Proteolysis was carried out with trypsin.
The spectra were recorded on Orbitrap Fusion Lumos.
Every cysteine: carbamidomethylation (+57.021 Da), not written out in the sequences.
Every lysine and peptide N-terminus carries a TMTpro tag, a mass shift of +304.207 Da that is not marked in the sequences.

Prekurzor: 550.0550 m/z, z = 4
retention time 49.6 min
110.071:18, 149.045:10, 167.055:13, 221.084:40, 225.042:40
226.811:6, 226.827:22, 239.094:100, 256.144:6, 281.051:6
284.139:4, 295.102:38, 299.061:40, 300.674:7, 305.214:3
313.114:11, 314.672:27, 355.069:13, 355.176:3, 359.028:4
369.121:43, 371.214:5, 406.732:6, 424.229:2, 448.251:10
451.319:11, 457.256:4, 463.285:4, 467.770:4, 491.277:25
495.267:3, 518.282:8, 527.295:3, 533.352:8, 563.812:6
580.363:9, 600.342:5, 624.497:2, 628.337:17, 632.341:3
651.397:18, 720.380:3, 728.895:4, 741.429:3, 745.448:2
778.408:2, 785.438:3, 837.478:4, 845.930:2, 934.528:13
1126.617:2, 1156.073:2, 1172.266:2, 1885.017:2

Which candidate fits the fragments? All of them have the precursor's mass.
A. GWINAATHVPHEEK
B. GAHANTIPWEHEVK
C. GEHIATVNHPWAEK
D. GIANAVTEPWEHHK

C.

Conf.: 99%
Explained peaks:
110.071 imm H
305.214 tag ion
314.672 b3(2+)
355.176 internal PWA
371.214 b4(2+)
406.732 b5(2+)
448.251 b6-18(2+)
451.319 y1
457.256 b6(2+)
463.285 a2
467.770 y5(2+)
491.277 b2
527.295 y6-18(2+)
563.812 b8(2+)
580.363 y2
600.342 a3
628.337 b3
632.341 b9(2+)
651.397 y3
720.380 y10-17(2+)
728.895 y10(2+)
785.438 y11(2+)
837.478 y4
934.528 y5
1126.617 b8